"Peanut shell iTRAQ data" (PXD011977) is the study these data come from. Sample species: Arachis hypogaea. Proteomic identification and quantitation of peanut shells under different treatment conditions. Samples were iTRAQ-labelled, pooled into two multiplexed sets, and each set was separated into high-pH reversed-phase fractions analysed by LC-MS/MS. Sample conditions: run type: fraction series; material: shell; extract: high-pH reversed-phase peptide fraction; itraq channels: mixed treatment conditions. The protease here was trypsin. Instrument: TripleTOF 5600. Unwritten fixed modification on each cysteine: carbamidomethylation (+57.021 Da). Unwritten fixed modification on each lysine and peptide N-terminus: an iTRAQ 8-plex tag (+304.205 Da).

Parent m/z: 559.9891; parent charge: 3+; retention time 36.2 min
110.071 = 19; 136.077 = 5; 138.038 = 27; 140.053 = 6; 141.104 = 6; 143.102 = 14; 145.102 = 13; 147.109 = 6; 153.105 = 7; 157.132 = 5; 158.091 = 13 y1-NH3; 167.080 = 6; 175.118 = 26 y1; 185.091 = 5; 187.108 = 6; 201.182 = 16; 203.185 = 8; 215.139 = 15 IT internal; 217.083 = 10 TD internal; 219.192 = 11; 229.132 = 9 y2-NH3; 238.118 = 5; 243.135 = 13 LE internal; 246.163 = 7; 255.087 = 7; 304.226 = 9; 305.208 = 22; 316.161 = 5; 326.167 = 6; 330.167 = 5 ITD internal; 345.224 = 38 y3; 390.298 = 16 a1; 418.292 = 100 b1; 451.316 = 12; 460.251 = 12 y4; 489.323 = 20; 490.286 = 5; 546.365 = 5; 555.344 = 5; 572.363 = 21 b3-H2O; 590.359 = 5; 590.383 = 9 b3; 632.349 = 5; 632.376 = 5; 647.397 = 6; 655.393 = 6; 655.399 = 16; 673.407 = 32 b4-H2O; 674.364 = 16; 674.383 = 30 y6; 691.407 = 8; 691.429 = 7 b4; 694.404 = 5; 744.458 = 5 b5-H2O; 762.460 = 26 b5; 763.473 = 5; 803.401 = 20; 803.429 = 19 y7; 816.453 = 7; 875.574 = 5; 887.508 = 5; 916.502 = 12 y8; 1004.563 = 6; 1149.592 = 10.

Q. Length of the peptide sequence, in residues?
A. Number of residues: 13.

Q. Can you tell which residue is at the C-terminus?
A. Arginine (R)

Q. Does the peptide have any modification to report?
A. No, none.

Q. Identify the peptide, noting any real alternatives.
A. IATTALEITDVAR
Chance of being right: 99%

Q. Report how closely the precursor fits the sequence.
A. Error -9.6 ppm vs. calculated m/z 559.9945.

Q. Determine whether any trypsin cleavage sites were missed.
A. Missed cleavages: none.

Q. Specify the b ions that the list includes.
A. b1, b3, b4 and b5.